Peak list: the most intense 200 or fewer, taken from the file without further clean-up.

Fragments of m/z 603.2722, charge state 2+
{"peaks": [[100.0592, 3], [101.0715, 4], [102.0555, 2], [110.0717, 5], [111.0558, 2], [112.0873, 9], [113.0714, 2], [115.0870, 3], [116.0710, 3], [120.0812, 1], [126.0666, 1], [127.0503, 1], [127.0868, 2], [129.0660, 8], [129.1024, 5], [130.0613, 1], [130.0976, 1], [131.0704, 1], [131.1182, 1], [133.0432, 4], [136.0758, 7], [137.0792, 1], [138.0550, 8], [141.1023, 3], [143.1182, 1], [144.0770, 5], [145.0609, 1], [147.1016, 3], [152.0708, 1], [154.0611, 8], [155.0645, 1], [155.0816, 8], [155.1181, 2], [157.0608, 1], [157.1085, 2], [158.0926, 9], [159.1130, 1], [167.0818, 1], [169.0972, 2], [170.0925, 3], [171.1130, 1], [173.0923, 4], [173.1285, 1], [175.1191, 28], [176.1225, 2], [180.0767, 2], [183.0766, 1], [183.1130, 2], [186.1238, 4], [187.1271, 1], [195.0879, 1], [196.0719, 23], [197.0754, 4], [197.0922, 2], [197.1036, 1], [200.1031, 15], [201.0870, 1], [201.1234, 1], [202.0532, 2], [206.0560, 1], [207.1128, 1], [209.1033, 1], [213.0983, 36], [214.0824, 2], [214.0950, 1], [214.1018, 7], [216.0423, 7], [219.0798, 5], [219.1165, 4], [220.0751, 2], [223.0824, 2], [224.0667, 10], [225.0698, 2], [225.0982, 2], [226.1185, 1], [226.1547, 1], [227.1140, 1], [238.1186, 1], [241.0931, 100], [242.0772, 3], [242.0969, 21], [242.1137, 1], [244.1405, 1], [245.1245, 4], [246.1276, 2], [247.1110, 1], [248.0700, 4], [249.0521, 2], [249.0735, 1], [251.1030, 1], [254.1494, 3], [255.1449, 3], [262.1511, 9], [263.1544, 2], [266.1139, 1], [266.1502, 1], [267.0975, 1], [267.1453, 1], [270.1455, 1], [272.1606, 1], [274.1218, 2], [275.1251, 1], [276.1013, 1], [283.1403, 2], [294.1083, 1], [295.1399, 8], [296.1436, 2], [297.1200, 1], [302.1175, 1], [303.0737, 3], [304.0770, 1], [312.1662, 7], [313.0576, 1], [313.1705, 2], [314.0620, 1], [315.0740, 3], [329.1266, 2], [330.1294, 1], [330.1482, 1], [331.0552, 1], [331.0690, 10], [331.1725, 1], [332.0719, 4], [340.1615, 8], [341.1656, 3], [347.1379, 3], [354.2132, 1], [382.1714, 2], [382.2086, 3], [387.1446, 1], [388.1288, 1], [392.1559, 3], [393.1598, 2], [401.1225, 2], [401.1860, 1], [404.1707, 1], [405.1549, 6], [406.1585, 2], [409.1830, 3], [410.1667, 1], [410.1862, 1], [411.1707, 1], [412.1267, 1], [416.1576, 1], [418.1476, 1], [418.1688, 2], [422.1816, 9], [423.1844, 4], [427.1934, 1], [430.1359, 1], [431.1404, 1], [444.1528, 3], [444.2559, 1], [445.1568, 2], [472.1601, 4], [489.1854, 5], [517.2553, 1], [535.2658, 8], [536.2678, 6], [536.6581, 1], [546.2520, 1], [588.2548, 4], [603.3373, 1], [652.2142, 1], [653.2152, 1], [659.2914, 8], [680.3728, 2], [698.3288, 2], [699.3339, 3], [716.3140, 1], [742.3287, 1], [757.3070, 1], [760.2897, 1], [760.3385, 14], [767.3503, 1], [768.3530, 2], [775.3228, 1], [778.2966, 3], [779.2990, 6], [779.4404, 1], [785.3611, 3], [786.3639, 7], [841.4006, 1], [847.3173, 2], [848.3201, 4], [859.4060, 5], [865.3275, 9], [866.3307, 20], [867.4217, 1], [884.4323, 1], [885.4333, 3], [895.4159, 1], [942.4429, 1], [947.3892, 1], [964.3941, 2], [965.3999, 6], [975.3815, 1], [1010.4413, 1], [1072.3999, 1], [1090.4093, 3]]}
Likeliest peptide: GAAM[+15.9949]VTAVAY[+79.9663]R 99%
PTMs: oxidation on M4 and phosphorylation on Y10; Formula: C48H81N14O18PS; Share of listed intensity explained: 20%; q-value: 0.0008; Observed mass: 1204.530 Da
Interpreted peaks:
175.1191	y1
200.1031	b3
760.3385	y6
158.0926	y1-NH3
112.0873	imm R-NH3
659.2914	y5
129.0660	b2
216.0423	imm Y(ph)
136.0758	imm Y
489.1854	y3
859.4060	y7
588.2548	y4
101.0715	a2
472.1601	y3-NH3
382.2086	b5-CH4SO
347.1379	b4
283.1403	b4-CH4SO
329.1266	b4-H2O
401.1225	y2-NH3
111.0558	b2-H2O
157.1085	y1-H2O
176.1225	y1+i
742.3287	y6-H2O
418.1476	y2
137.0792	imm Y+i
942.4429	y8-CH4SO
330.1482	y5^2
841.4006	y7-H2O

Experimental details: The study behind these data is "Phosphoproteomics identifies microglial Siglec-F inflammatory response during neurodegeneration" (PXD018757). This sample is of Mus musculus origin. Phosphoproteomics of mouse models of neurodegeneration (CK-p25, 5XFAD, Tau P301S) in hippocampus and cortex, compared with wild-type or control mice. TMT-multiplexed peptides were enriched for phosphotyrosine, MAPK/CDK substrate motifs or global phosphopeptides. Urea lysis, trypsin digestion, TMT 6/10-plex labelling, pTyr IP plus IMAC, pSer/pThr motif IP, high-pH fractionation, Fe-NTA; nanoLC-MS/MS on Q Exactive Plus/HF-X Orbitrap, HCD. Recorded for this sample: method: TMT labelled, phosphopeptide enrichment, LC-MS/MS; extract: phosphotyrosine enrichment. Proteolytic enzyme: trypsin. Fragmentation = HCD.